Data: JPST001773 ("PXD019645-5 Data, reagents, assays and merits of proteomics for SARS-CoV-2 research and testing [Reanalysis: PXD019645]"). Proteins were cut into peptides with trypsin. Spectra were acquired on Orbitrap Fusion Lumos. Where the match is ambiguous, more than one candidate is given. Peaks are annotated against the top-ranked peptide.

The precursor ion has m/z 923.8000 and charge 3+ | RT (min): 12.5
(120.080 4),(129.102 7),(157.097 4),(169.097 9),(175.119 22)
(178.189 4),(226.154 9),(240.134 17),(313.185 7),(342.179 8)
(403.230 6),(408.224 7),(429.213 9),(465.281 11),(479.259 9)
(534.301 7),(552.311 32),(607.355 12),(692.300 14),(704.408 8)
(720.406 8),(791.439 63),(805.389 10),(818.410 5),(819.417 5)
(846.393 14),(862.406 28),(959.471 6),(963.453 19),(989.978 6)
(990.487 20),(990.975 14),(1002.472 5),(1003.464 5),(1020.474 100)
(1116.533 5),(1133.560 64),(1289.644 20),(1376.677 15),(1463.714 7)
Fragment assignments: 120.080 [imm. F], 157.097 [b3++], 169.097 [PA internal], 175.119 [y1], 226.154 [PK internal], 240.134 [PAA internal], 313.185 [b3], 342.179 [PPF internal], 403.230 [y3], 408.224 [PAAPA internal], 429.213 [PPFS internal], 465.281 [PKPAA internal], 479.259 [PAAPAA internal], 534.301 [b6-H2O], 552.311 [b6], 692.300 [y5], 720.406 [b8], 791.439 [b9], 805.389 [y6], 862.406 [y7], 963.453 [y8], 989.978 [y19++], 1002.472 [y9-H2O], 1020.474 [y9], 1116.533 [y10-NH3], 1133.560 [y10], 1289.644 [y12], 1376.677 [y13], 1463.714 [y14]
Interpretation: SPKPAAPAAPPFSSSSGVLGTGLC(+57.02)ELDR
Confidence: high, 99%
PTMs: carbamidomethylation on C24
Theoretical neutral mass: 2768.3803 Da
Bonds covered: 15 of 27
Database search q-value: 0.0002